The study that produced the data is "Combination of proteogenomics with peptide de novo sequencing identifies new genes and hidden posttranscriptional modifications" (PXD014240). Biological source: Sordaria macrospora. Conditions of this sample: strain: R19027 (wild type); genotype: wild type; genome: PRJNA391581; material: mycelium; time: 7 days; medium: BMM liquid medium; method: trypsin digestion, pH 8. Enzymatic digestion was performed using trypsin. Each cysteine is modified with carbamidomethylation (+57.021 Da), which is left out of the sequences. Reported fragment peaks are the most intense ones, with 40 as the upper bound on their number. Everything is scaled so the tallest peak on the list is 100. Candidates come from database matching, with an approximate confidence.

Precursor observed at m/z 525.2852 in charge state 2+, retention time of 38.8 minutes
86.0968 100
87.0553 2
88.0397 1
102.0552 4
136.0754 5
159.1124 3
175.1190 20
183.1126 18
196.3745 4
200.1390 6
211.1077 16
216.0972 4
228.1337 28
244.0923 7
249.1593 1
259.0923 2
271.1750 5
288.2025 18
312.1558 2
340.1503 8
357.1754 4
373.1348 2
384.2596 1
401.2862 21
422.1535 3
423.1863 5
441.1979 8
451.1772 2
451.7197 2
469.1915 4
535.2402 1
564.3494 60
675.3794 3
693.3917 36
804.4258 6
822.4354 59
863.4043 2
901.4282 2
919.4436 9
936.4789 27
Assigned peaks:
m/z 175.1190: y1 +R
m/z 288.2025: y2 +L
m/z 401.2862: y3 +I
m/z 564.3494: y4 +Y
m/z 693.3917: y5 +E
m/z 822.4354: y6 +E
m/z 936.4789: y7 +N
m/z 228.1337: b2 +LN
m/z 357.1754: b3 +E
m/z 271.1750: y2-NH3
m/z 384.2596: y3-NH3
m/z 675.3794: y5-H2O
m/z 804.4258: y6-H2O
m/z 919.4436: y7-NH3
m/z 211.1077: b2-NH3
m/z 340.1503: b3-NH3
m/z 469.1915: b4-NH3
m/z 200.1390: a2
m/z 216.0972: internal-NE-CO
m/z 244.0923: internal-NE
m/z 259.0923: internal-EE
m/z 373.1348: internal-NEE
m/z 422.1535: internal-EEY
m/z 535.2402: internal-EEYI
m/z 86.0968: imm L/I
m/z 87.0553: imm N
m/z 102.0552: imm E
m/z 136.0754: imm Y
Best match: LNEEYILR
Probability correct: 99%
Modifications: none | Chemical formula: C47H76N12O15 | Calculated monoisotopic mass: 1048.5553 Da | Error: +0.5 ppm | Share of listed intensity explained: 90% | Source protein: Biotin carboxylase (SMACR_09567, A0A8S8ZG96) | Location: 2153-2160 | Order taken from the database: none